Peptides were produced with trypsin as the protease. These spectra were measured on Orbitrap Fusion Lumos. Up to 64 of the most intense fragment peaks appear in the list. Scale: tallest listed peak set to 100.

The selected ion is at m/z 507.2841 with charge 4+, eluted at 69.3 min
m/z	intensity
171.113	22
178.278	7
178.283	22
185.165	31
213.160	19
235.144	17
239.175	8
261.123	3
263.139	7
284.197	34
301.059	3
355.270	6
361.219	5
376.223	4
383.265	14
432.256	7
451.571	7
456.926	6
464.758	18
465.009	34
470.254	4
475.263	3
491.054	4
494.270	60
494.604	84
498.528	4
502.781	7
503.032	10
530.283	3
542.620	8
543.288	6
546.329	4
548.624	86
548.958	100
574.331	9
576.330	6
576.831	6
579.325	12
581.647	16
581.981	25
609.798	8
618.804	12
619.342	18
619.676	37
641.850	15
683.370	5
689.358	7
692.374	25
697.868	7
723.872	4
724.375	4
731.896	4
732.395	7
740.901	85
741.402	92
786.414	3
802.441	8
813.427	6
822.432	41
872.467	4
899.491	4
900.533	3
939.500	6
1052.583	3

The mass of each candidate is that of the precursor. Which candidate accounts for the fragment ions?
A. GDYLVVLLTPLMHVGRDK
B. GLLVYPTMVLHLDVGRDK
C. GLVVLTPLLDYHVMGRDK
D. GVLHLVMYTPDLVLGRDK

GLLVYPTMVLHLDVGRDK, option B.

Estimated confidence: very high
Peak assignments: 171.113 [b2] | 185.165 [LV-CO internal] | 213.160 [LV internal] | 235.144 [VY-CO internal] | 261.123 [YP internal] | 263.139 [VY internal] | 284.197 [b3] | 355.270 [a4] | 376.223 [LVY internal] | 383.265 [b4] | 464.758 [y16 4+] | 465.009 [y16 4+ M+1] | 470.254 [y8 2+] | 475.263 [y4] | 494.270 [y13 3+] | 494.604 [y13 3+ M+1] | 502.781 [precursor-H2O 4+] | 503.032 [precursor-NH3 4+] | 546.329 [b5] | 548.624 [y14 3+] | 548.958 [y14 3+ M+1] | 574.331 [y5] | 576.330 [y10 2+] | 576.831 [y10 2+ M+1] | 581.647 [y15 3+] | 581.981 [y15 3+ M+1] | 619.342 [y16 3+] | 619.676 [y16 3+ M+1] | 641.850 [y11 2+] | 683.370 [y12-H2O 2+] | 689.358 [y6] | 692.374 [y12 2+] | 731.896 [y13-H2O 2+] | 732.395 [y13-H2O 2+ M+1] | 740.901 [y13 2+] | 741.402 [y13 2+ M+1] | 802.441 [y7] | 813.427 [y14-H2O 2+] | 822.432 [y14 2+] | 939.500 [y8] | 1052.583 [y9]